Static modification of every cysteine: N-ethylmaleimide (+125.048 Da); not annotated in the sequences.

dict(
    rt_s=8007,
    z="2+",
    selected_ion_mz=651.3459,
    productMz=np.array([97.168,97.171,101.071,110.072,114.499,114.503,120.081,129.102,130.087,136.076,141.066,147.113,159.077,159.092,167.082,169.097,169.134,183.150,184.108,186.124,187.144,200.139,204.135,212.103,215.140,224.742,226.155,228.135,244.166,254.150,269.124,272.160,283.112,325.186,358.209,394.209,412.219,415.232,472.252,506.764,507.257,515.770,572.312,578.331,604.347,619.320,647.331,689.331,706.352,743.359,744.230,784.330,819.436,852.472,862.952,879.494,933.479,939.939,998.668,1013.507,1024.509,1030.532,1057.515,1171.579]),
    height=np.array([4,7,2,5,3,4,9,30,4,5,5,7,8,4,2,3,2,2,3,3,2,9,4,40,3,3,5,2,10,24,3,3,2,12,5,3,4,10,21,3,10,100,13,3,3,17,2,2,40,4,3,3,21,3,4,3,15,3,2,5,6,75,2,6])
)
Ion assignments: y1+ +K at 147.11, y2+ +G at 204.14, y4+ +PN at 415.23, y5+ +G at 472.25, y6+ +F at 619.32, y7+ +S at 706.35, y8+ +I at 819.44, y9+ +N at 933.48, y10+ +P at 1030.53, y10++ at 515.77, y11++ +L at 572.31, b2+ +AS at 159.08, b3+ +L at 272.16, y1-H2O+ at 129.10, y1-NH3+ at 130.09, y2-H2O+ at 186.12, y7-NH3+ at 689.33, y10-NH3+ at 1013.51, y10-H2O++ at 506.76, y10-NH3++ at 507.26, b2-H2O+ at 141.07, b3-H2O+ at 254.15, b6-H2O+ at 578.33, a3+ at 244.17, int. PN-CO at 184.11, int. NI-CO at 200.14, int. PN at 212.10, int. NI at 228.14, int. GPN at 269.12, int. LPN at 325.19, int. SLPN at 412.22, immonium F at 120.08
Leading candidate: ASLPNISFGPNGK [99%]
Mods: none
Mass error: -0.2 ppm
Intensity explained: 82%
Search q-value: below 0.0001
Species: Drosophila melanogaster
Observed mass: 1300.677 Da

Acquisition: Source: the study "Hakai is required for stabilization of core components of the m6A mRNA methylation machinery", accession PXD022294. Taxon: Drosophila melanogaster. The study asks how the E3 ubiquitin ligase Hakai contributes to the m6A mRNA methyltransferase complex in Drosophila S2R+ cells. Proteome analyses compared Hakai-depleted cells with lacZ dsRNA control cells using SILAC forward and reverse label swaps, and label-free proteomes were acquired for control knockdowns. Conditions of this sample: strain: S2R+; material: cells; genotype: control knockdown (lacZ dsRNA). The protease here was trypsin. Spectra were acquired by HCD fragmentation; the instrument was Q Exactive Plus.